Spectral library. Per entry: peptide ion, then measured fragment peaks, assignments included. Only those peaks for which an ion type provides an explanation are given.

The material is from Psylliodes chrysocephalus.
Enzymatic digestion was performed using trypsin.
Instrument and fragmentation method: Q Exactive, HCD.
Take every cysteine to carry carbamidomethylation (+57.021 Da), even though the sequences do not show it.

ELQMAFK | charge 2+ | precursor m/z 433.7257
84.045 | 469 = imm(E-H2O)
84.081 | 189 = imm(K-NH3)
86.097 | 578 = imm(L/I)
101.071 | 846 = imm(Q)
102.055 | 108 = a1
120.081 | 263 = imm(F)
129.102 | 512 = y1-H2O
130.087 | 308 = y1-NH3
147.113 | 999 = y1
215.139 | 966 = a2
225.123 | 489 = b2-H2O
242.149 | 156 = int(LQ)
243.133 | 299 = b2
276.170 | 91 = y2-H2O
294.181 | 684 = y2
331.142 | 89 = int(QMA)
353.181 | 951 = b3-H2O
365.218 | 801 = y3
496.258 | 696 = y4
607.291 | 396 = y5-NH3
624.317 | 240 = y5
Conf.: firm, 99%

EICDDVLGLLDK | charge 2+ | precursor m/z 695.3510
129.102 | 63 = y1-H2O
130.086 | 39 = y1-NH3
133.043 | 532 = imm(C(cam))
147.113 | 128 = y1
215.139 | 999 = a2
225.123 | 131 = b2-H2O
243.134 | 119 = b2
262.140 | 279 = y2
276.065 | 156 = int(CD)
284.196 | 58 = int(LGL)
375.224 | 277 = y3
385.154 | 247 = b3-H2O
391.091 | 368 = int(CDD)
399.225 | 39 = int(GLLD)
488.307 | 83 = y4
490.160 | 82 = int(CDDV)
545.329 | 544 = y5
565.281 | 56 = y10-H2O 2+
574.287 | 137 = y10 2+
615.206 | 200 = b5-H2O
658.414 | 459 = y6
714.280 | 61 = b6-H2O
757.481 | 160 = y7
872.509 | 217 = y8
987.536 | 324 = y9
1130.536 | 39 = y10-NH3
1147.567 | 443 = y10
Conf.: firm, 99%

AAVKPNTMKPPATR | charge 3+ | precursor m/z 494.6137
115.087 | 121 = a2
143.081 | 87 = b2
175.118 | 93 = y1
222.632 | 41 = y4 2+
228.171 | 52 = int(VK)
271.158 | 607 = y5 2+
313.149 | 101 = int(PNT)
444.257 | 313 = y4
451.246 | 51 = y8 2+
470.934 | 30 = y13 3+
488.942 | 37 = precursor-NH3 3+
519.788 | 33 = b10 2+
541.309 | 999 = y5
547.790 | 32 = y10-H2O 2+
556.797 | 488 = y10 2+
572.284 | 151 = int(PNTMK)
581.343 | 35 = b6
612.331 | 31 = y11-NH3 2+
620.841 | 182 = y11 2+
669.404 | 106 = y6
670.377 | 96 = y12 2+
682.387 | 122 = b7
800.433 | 35 = y7
813.421 | 113 = b8
Conf.: firm, 99%

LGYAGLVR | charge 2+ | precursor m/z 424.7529
72.081 | 138 = imm(V)
86.097 | 999 = imm(L/I)
136.076 | 478 = imm(Y)
143.118 | 58 = a2
171.113 | 108 = b2
175.119 | 89 = y1
207.113 | 54 = int(YA-CO)
235.108 | 45 = int(YA)
334.176 | 57 = b3
444.292 | 220 = y4
515.330 | 208 = y5
678.392 | 76 = y6
735.415 | 139 = y7
Conf.: firm, 99%

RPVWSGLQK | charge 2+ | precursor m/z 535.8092
84.045 | 242 = imm(Q-NH3)
84.081 | 433 = imm(K-NH3)
86.097 | 756 = imm(L/I)
101.071 | 515 = imm(Q)
129.102 | 999 = y1-H2O
130.086 | 471 = y1-NH3
143.118 | 87 = int(GL-CO)
147.113 | 906 = y1
171.113 | 107 = int(GL)
257.161 | 316 = y2-H2O
258.144 | 553 = y2-NH3
275.170 | 252 = y2
333.180 | 128 = b6-H2O 2+
353.230 | 84 = b3
398.726 | 86 = b7 2+
526.804 | 160 = precursor-H2O 2+
527.299 | 703 = precursor-NH3 2+
532.313 | 80 = y5
539.310 | 97 = b4
626.343 | 84 = b5
683.362 | 661 = b6
768.454 | 400 = a7
796.446 | 840 = b7
896.507 | 151 = y8-H2O
914.502 | 143 = y8
924.503 | 501 = b8
Conf.: firm, 99%